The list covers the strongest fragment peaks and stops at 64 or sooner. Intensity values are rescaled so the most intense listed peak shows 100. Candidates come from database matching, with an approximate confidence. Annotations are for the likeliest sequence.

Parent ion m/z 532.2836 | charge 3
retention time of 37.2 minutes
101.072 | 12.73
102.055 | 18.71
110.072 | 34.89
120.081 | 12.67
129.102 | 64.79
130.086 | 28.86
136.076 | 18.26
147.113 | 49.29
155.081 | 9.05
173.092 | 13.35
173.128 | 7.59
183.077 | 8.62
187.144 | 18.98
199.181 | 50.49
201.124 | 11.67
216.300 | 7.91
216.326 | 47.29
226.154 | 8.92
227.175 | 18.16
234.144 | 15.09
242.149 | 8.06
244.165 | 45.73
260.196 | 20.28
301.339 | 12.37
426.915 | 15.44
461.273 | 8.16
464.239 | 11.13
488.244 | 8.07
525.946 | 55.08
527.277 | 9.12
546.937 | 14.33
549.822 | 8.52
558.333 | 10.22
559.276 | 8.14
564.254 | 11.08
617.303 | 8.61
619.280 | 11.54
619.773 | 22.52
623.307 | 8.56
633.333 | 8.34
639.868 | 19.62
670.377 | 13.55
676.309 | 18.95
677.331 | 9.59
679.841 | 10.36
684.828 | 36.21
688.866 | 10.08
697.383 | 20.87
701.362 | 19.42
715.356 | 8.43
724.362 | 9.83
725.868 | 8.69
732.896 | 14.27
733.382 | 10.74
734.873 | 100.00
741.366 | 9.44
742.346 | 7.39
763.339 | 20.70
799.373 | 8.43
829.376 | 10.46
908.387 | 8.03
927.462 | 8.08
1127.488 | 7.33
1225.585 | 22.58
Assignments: 101.072 Imm-Q, 110.072 Imm-H, 129.102 y1-H2O, 130.086 y1-NH3, 147.113 y1, 173.092 y3-NH3²⁺, 199.181 a2, 227.175 b2, 234.144 y2, 461.273 y4, 559.276 y5-NH3, 564.254 y10²⁺, 617.303 b11²⁺, 619.280 y11-H2O²⁺, 619.773 y11-NH3²⁺, 676.309 y12-NH3²⁺, 684.828 y12²⁺, 697.383 b6, 741.366 y13²⁺, 1127.488 y10
Ranking:
  LLLQNDHNADVQSK | good, 90%
PTMs: none
Molecular formula: C67H111N21O24
Share of listed intensity explained: 38%
Bond coverage: 8 of 13
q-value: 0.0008
Observed mass: 1593.829 Da
Residues whose order the peaks leave open: L3-Q4, N5-D6, H7-D10

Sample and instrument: Sample origin: Mus musculus. Sample details: strain: C57BL/10J; extract: SDS lysate, MED FASP LysC and trypsin digest. Digestion enzyme: trypsin. Setup: Q Exactive HF, HCD.